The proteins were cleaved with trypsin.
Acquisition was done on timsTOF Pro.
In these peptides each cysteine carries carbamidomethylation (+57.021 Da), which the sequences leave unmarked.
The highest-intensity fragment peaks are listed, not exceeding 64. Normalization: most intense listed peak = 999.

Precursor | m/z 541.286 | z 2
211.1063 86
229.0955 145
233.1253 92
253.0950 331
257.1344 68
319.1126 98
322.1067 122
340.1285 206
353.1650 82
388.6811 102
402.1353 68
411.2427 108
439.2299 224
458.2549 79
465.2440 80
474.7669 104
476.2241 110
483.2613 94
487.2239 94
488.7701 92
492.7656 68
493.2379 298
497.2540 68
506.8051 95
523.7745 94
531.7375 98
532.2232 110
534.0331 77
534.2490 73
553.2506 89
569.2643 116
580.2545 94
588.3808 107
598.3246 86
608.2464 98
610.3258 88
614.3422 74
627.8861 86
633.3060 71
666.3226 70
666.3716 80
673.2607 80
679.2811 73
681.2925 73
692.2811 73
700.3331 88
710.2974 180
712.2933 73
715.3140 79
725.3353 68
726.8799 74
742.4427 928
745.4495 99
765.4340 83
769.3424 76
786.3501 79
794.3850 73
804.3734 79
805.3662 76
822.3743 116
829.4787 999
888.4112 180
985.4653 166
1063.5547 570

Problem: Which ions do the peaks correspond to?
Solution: y5 588.3808, y7 +PG 742.4427, y8 +S 829.4787, b2 +DH 253.0950, b3 +S 340.1285, b6 +PGN 608.2464, b8 +TL 822.3743, y9-H2O++ 474.7669, b7-NH3 692.2811, b8-H2O 804.3734, b8-NH3 805.3662, a6 580.2545, a8 794.3850, int. PGNTL 483.2613

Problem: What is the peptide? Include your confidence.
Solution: DHSPGNTLIK, firm, 98%

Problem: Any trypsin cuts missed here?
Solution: No missed sites.